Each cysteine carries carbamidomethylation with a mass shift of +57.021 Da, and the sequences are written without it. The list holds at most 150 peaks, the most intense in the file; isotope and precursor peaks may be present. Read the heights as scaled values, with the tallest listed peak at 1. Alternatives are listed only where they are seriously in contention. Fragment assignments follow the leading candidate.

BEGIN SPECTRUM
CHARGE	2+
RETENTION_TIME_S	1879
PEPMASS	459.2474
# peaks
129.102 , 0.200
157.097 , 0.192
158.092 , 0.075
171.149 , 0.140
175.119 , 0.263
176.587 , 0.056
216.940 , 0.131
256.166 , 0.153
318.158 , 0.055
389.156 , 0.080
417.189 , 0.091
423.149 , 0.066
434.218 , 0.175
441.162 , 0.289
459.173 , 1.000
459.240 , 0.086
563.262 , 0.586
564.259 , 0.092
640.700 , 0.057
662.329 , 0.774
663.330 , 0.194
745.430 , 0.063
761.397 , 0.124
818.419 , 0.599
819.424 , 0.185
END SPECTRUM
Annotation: 175.119 (y1), 434.218 (y3), 563.262 (y4), 662.329 (y5), 761.397 (y6), 818.419 (y7), 157.097 (b2), 256.166 (b3), 158.092 (y1-NH3), 417.189 (y3-NH3), 129.102 (a2), 663.330 (y5 M+1), 819.424 (y7 M+1)
Suggested sequence: VGVVECVR - 99%
Molecular formula: C38H68N12O12S
Theoretical neutral mass: 916.4800 Da
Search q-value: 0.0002
Source protein: Peptidase M24 domain-containing protein (KXV57_009078, A0A229XZ62)
Species: Aspergillus fumigatus
Measured neutral mass: 916.480 Da

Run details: Organism of origin: Aspergillus fumigatus CEA10. Experimental condition: strain: CEA10; extract: SDS buffer extract. The sample was digested using trypsin. Measurements were performed with Q Exactive HF as the instrument.